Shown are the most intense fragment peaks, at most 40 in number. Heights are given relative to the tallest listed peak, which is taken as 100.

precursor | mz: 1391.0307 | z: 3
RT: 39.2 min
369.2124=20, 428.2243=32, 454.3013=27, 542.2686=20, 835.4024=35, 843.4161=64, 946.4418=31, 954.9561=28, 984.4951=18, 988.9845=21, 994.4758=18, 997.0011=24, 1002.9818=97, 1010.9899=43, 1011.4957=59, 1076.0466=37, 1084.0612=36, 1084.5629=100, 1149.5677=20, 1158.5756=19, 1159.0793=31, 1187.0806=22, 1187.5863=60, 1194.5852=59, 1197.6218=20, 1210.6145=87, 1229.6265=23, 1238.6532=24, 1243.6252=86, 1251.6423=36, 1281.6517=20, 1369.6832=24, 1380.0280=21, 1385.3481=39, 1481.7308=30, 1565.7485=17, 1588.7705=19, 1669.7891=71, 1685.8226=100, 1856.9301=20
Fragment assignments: b15^2 843.4161 | y21^2 1187.0806 | b21^2 1187.5863 | y22^2 1243.6252 | parent-NH3^3 1385.3481 | y26^2 1481.7308 | b15 1685.8226
Call: SHELVSLVKESEMESLSLLFDFANMINANEHPIDALK
Est. probability: 0.50
Next best: none of these 0.50
Observed mass: 4170.070 Da

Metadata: The sample was obtained from Escherichia coli. Conditions of this sample: run type: fraction series; strain: K12; material: cells; treatment: photo-leucine labelling and in-cell UV crosslinking; dose: 0.75 mM photo-leucine; time: 22 h growth; medium: M9 minimal medium with 0.2% glucose; extract: membrane fraction, crosslinked peptides enriched by SCX and SEC; fraction: SCX20_SEC6. Enzyme used for proteolysis: trypsin. Instrument used: Orbitrap Fusion Lumos.